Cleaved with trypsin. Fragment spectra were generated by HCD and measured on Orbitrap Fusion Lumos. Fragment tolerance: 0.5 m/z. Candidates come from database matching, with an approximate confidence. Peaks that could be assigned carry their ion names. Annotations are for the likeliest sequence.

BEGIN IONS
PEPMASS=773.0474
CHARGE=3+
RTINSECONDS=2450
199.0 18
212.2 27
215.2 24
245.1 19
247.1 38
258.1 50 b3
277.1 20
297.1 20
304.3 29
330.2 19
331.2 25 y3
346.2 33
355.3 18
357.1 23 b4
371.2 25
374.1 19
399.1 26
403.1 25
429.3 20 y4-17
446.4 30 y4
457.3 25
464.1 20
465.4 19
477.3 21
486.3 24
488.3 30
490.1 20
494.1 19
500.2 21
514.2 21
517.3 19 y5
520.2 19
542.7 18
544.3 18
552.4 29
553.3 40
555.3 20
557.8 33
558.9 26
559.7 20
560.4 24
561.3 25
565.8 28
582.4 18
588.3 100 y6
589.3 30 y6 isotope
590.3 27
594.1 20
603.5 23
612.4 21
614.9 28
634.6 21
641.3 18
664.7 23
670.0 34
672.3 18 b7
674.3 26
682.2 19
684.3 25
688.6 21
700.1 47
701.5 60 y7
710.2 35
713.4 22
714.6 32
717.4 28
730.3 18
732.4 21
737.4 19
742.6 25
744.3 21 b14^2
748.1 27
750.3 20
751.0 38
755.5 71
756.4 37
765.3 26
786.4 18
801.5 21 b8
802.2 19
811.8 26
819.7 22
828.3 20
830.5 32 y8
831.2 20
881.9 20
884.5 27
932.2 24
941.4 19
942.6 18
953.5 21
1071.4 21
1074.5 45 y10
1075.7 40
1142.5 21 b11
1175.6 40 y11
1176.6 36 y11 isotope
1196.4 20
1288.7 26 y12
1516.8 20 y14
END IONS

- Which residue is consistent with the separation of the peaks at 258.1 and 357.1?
  The difference is 99.0, which corresponds to valine (V), residue mass 99.1.

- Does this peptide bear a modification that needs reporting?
  No, none to report.

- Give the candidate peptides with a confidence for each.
  * GAEVDSLEVEITDEEIAADLAK | 0.99

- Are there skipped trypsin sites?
  No missed cleavages.

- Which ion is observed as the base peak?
  It is y6 at m/z 588.3: the last 6 residues (AADLAK), charge 1+.

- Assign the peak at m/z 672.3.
  m/z 672.3 corresponds to b7, i.e. the first 7 residues (GAEVDSL), charge 1+.

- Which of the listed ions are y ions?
  y3, y4, y5, y6, y7, y8, y10, y11, y12 and y14.